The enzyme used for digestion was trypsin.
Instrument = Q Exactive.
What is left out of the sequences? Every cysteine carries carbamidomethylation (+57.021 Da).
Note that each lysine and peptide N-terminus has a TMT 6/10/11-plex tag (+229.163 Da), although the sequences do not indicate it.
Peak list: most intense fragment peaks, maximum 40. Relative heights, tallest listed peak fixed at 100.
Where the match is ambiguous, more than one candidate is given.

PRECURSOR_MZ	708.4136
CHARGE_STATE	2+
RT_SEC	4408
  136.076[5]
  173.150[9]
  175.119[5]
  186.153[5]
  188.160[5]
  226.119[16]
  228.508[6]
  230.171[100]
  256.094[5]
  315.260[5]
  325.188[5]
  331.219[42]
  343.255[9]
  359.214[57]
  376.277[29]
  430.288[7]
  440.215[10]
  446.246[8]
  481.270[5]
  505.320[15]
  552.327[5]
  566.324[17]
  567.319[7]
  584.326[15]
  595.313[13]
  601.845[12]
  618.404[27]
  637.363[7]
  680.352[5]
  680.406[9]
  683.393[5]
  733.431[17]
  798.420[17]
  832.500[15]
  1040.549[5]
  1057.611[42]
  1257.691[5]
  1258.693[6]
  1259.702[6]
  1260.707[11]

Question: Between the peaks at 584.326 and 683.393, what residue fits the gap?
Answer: The separation is 99.067, consistent with valine (V) at residue mass 99.068.

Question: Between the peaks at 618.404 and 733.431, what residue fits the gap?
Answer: Gap of 115.027 observed, consistent with residue mass 115.027 for aspartate (D).

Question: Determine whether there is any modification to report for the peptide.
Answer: No, nothing to report.

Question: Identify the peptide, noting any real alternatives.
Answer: EPQVDLEK (confidence 99%)

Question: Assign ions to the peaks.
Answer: 376.277 (y(1)) | 505.320 (y(2)) | 618.404 (y(3)) | 733.431 (y(4)) | 832.500 (y(5)) | 1057.611 (y(7)) | 359.214 (b(1)) | 584.326 (b(3)) | 683.393 (b(4)) | 798.420 (b(5)) | 1040.549 (b(7)) | 331.219 (a(1)) | 226.119 (int(PQ)) | 325.188 (int(PQV)) | 440.215 (int(PQVD)) | 230.171 (tag ion)

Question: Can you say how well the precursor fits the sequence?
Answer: Expected m/z 708.4109; deviation +3.7 ppm.